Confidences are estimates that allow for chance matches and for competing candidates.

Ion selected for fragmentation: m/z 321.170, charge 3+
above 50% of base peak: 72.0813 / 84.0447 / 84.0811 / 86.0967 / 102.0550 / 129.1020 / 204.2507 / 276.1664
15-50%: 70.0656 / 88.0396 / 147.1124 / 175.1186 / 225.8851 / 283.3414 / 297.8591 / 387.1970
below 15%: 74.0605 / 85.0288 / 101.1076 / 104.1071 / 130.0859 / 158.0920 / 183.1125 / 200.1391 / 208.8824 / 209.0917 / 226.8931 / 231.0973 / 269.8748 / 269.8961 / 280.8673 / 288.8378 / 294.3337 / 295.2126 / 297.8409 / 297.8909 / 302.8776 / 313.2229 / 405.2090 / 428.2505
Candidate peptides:
- KALDEETR 0.99
Molecular formula: C39H68N12O16; Cleavages seen: 6 of 7; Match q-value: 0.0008; Organism: Mus musculus; Observed mass: 960.488 Da; Stretches of unproven order: K1-A2
Assignments:
imm(T)	74.0605
imm(E-H2O)	84.0447
imm(K-NH3)	84.0811
imm(L/I)	86.0967
imm(D)	88.0396
a1	101.1076
imm(E)	102.0550
y1-NH3	158.0920
y1	175.1186
b2-NH3	183.1125
b2	200.1391
y2	276.1664
b3-H2O	295.2126
b3	313.2229
y3-H2O	387.1970
y3	405.2090
b4	428.2505

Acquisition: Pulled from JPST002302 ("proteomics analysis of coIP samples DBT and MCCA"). organism=Mus musculus. The digest was prepared with trypsin. The instrument was Q Exactive, and the fragmentation method was HCD.